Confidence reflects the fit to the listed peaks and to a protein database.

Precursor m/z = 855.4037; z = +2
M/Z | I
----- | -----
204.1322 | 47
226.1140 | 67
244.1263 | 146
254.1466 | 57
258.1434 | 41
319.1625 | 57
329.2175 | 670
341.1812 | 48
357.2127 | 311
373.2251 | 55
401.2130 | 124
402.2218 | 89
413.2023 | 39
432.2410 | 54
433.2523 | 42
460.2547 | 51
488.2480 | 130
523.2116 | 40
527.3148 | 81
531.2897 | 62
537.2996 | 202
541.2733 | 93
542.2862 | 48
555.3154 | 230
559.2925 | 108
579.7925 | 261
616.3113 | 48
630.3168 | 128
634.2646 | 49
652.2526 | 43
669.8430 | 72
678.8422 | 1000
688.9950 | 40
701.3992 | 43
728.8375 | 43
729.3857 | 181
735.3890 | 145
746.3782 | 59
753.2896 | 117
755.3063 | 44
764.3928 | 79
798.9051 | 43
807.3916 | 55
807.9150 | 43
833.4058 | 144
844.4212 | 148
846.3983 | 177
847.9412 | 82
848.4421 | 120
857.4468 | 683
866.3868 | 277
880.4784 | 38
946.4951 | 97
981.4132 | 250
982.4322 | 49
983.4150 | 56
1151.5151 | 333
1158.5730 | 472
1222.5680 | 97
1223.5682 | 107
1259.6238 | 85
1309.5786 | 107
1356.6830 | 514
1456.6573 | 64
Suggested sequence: PGVFSAGLDLTEMC(+57.02)GR, confident, 99%
Formula: C72H116N20O24S2 | Matched intensity: 30% | Source protein: Enoyl-CoA delta isomerase 1, mitochondrial (ECI1, P42126) | Position in protein: 101-116 | Protein's organism: Homo sapiens
Fragment annotation: 254.1466 is b3 | 373.2251 is a4 | 401.2130 is b4 | 460.2547 is a5 | 488.2480 is b5 | 523.2116 is y4 | 531.2897 is a6 | 541.2733 is b6-H2O | 559.2925 is b6 | 616.3113 is b7 | 652.2526 is y5 | 701.3992 is a8 | 728.8375 is y13(2+) | 729.3857 is b8 | 753.2896 is y6 | 844.4212 is b9 | 846.3983 is precursor-H2O(2+) | 866.3868 is y7 | 981.4132 is y8 | 1151.5151 is y10 | 1222.5680 is y11 | 1223.5682 is y11+i | 1309.5786 is y12 | 1456.6573 is y13

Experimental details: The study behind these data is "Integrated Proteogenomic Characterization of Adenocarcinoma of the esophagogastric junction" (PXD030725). Species sampled: Homo sapiens. Experimental condition: material: esophagogastric junction tissue. The proteins had been digested by trypsin. The instrument used was autoflex.